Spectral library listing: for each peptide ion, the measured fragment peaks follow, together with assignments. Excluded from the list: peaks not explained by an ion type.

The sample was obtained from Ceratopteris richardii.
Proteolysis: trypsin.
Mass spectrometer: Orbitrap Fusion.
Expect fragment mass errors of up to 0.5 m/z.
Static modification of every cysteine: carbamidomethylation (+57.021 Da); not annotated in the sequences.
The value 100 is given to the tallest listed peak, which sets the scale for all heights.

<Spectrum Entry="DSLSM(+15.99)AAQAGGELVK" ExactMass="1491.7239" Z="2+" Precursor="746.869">
<moz>738.0 801.5 602.3 673.3 1090.6 692.3 1346.7 645.9 802.6 891.2 872.5 943.4 589.3 1134.5 820.3 944.4 545.3</moz>
<abundance>100 54 33 32 32 30 29 22 21 21 21 20 17 16 15 13 13</abundance>
<assignment>"parent-18^2+" "y8" "y6" "y7" "y11" "b7" "b14" "y13^2+" "y8 M+1" "b9" "y9" "y10" "y12^2+" "b12" "b8" "y10 M+1" "y5"</assignment>
</Spectrum>
Match probability: 0.99

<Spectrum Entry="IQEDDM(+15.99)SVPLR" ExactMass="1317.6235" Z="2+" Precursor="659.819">
<moz>385.2 934.4 650.6 1077.5 601.2 603.4 935.3 817.3 386.2 948.4 949.5 468.2</moz>
<abundance>100 41 34 28 22 19 16 14 14 13 10 9</abundance>
<assignment>"y3" "b8" "parent-18^2+" "y9" "b5" "y10^2+" "b8 M+1" "b7-18" "y3 M+1" "y8" "y8 M+1" "b4-18"</assignment>
</Spectrum>
Match probability: 0.99